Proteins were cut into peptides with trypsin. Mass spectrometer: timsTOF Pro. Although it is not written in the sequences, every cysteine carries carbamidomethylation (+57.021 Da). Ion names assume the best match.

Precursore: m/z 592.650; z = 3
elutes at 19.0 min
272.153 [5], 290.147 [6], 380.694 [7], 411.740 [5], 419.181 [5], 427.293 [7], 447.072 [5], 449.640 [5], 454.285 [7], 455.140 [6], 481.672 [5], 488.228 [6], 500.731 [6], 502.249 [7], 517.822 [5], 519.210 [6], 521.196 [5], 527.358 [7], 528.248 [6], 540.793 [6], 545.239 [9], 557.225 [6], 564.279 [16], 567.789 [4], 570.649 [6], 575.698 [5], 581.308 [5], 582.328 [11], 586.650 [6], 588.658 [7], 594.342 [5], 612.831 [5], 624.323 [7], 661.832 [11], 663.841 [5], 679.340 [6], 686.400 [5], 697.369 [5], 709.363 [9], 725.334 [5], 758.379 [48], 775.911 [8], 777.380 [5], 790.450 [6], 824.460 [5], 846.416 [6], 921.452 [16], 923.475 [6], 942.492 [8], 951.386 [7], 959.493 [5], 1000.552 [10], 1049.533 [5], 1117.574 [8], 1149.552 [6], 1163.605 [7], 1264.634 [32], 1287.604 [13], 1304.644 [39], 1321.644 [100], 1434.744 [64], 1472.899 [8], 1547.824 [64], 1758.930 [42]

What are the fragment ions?
290.15	y2
419.18	y3
586.65	precursor-H2O 3+
709.36	y12-NH3 2+
758.38	y6
921.45	y7
1000.55	b9-H2O
1049.53	y8
1264.63	y10
1304.64	y11-NH3
1321.64	y11
1434.74	y12
1547.82	y13

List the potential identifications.
EVLLGTNKYPNKEDR - 99%

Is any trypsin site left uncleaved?
2 missed: after K8 and K12.

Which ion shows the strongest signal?
m/z 1321.644 is y11: the last 11 residues (GTNKYPNKEDR), charge 1+.

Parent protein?
Methylmalonyl-CoA mutase (BKM63_01410, A0A1J7BZK7), residues 400 to 414 (shared; other genes: 1).